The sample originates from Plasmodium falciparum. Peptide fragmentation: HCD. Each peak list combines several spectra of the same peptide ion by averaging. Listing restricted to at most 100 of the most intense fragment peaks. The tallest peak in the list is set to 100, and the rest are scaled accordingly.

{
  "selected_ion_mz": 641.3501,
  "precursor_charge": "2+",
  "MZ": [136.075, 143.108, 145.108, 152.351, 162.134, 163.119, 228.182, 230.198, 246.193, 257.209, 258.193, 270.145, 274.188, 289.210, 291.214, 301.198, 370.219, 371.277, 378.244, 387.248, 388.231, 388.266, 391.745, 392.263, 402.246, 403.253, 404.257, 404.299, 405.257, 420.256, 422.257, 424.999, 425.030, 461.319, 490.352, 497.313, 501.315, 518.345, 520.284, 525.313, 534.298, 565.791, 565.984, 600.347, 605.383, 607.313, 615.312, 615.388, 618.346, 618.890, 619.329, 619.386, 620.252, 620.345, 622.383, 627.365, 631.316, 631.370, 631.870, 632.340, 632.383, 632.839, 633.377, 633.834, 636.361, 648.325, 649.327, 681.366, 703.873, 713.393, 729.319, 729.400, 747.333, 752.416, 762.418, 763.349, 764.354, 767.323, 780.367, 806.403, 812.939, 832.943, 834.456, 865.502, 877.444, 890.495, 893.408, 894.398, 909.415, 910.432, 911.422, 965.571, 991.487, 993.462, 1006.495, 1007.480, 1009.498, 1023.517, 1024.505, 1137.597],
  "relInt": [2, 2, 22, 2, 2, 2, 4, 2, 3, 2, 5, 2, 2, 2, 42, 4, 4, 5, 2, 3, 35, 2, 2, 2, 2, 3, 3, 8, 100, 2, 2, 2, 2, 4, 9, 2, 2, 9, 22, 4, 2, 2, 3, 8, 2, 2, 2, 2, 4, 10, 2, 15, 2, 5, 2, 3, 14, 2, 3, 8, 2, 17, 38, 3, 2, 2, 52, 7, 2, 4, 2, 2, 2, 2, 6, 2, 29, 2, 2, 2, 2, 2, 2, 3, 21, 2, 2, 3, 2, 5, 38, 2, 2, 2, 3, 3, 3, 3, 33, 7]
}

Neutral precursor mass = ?
Applying (m/z − 1.00728) × 2 yields 1280.686 Da.

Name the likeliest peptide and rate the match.
[iTRAQ4plex]-ILFDEDNK[iTRAQ4plex]
How sure: very high

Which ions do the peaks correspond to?
145.108 (tag ion), 230.198 (a1), 258.193 (b1), 274.188 (y1-NH3), 291.214 (y1), 371.277 (b2), 387.248 (y2-H2O), 388.231 (y2-NH3), 405.257 (y2), 490.352 (a3), 518.345 (b3), 520.284 (y3), 605.383 (a4), 631.316 (y4-H2O), 632.340 (precursor-H2O++), 632.839 (precursor-NH3++), 633.377 (b4), 649.327 (y4), 747.333 (y5-NH3), 762.418 (b5), 764.354 (y5), 877.444 (b6), 893.408 (y6-H2O), 894.398 (y6-NH3), 911.422 (y6), 991.487 (b7), 1006.495 (y7-H2O), 1007.480 (y7-NH3), 1024.505 (y7)

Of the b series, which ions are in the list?
b1, b2, b3, b4, b5, b6 and b7.